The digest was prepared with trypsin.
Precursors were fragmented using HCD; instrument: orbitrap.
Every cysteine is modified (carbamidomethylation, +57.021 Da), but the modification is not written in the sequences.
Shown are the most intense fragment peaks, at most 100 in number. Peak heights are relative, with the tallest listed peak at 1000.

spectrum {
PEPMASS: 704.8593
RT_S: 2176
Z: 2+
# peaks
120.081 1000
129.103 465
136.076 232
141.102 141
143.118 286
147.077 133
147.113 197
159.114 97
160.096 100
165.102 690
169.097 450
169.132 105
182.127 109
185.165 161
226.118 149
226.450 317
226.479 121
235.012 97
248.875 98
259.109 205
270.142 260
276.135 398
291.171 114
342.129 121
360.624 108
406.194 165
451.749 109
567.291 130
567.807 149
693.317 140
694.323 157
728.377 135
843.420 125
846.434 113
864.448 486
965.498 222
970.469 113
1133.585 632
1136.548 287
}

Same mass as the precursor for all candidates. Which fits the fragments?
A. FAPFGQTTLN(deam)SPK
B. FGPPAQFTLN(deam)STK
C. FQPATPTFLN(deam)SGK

Choice C, FQPATPTFLN(deam)SGK.

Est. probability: 98%
Annotated peaks: 147.113 y1, 406.194 y4, 864.448 y8, 965.498 y9, 1133.585 y11, 567.291 y11 2+, 276.135 b2, 129.103 y1-H2O, 846.434 y8-H2O, 259.109 b2-NH3, 141.102 internal PA-CO, 169.097 internal PA, 226.118 internal QP, 120.081 imm. F